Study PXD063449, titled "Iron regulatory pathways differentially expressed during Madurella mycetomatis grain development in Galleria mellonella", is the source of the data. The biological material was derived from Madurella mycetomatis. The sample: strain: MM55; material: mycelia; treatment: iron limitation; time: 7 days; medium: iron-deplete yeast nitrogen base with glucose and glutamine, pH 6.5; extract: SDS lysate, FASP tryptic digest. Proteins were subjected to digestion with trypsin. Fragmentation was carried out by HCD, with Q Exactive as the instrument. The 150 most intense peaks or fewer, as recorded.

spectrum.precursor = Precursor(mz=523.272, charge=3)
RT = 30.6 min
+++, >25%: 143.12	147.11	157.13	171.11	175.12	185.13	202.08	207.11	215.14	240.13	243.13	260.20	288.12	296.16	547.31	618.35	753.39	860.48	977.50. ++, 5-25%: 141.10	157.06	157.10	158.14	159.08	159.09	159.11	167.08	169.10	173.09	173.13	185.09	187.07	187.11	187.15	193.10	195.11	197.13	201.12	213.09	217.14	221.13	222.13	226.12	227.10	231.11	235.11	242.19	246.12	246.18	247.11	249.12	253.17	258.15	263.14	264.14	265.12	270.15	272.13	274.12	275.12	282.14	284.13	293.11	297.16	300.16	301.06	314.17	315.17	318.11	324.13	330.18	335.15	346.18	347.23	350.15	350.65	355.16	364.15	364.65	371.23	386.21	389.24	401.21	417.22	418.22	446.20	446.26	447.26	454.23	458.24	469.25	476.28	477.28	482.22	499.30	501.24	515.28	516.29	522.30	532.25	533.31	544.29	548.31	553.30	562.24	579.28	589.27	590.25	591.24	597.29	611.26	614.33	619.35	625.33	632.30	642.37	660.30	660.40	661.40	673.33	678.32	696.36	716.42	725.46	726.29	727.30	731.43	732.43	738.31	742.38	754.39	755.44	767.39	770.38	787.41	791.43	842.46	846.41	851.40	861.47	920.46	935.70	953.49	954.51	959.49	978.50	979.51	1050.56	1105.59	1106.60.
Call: VAYEKGEMLTGELK
Assignment confidence: 0.99
Formula: C69H114N16O23S; Calculated monoisotopic mass: 1566.7963 Da; Share of listed intensity explained: 29%; Bond coverage: 10 of 13; Protein match: Tryptophan--tRNA ligase, cytoplasmic (MMYC01_203168, A0A175W1R1); Position in protein: 373-386; Precursor neutral mass: 1566.794 Da; Order taken from the database: V1-A2, Y3-E4, G6-E7
Explained peaks:
y_5	547.31
y_1	147.11
y_9	977.50
y_2	260.20
a_2	143.12
internal-TGE	288.12
b_5++	296.16
b_2	171.11
y_4	446.26
y_9 iso1	978.50
internal-AYE	364.15
y_10	1105.59
y_5 iso1	548.31
y_7	791.43
y_10-H2O++	544.29
y_10 iso1	1106.60
internal-EKG	315.17
y_9 iso2	979.51
y_6	660.40
y_9-H2O	959.49
internal-GEM	318.11
internal-EKG-H2O	297.16
y_2-H2O	242.19
y_3-H2O	371.23
b_8-NH3++	446.20
y_10++	553.30
internal-MLT	346.18
y_3	389.24
y_4 iso1	447.26